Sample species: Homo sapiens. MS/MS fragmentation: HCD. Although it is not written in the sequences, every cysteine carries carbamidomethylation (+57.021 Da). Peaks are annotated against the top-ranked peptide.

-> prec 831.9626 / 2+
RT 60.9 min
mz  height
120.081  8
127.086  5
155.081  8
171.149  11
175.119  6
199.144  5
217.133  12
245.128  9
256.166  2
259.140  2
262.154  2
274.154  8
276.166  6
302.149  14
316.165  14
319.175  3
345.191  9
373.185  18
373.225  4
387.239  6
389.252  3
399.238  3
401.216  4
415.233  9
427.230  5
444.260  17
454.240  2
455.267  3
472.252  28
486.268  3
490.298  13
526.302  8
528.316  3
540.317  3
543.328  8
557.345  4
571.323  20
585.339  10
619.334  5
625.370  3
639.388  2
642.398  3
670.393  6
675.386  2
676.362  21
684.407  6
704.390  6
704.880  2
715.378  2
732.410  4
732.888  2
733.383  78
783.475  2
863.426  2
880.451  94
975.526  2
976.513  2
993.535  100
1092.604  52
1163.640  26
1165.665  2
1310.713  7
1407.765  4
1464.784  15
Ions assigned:
mz,ion
993.535,y9
880.451,y8
733.383,y7
1092.604,y10
1163.640,y11
676.362,y6
571.323,b6
373.185,internal GPFA
1464.784,y14
302.149,internal GPF
316.165,internal PFA
490.298,y4
217.133,internal PF-CO
171.149,a2
415.233,internal PFAV
245.128,internal PF
155.081,internal GP
543.328,a6
120.081,Imm-F
1310.713,y12
276.166,y2
175.119,y1
704.390,y13++
670.393,b7
619.334,y5
199.144,b2
127.086,internal GP-CO
401.216,internal VGPF
1407.765,y13
528.316,internal PFAVL
642.398,a7
389.252,y3
259.140,y2-NH3
256.166,b3
863.426,y8-NH3
715.378,y7-H2O
783.475,b8
976.513,y9-NH3
732.888,y14++
975.526,y9-H2O
675.386,internal PFAVLF
Possible sequences:
  VVGPFAVLFGGETLTR 99%
Formula: C78H123N19O21; Monoisotopic mass: 1661.9141 Da; Share of listed intensity explained: 82%; Species: Homo sapiens; Measured neutral mass: 1661.911 Da; Order not fixed by the main ion series: none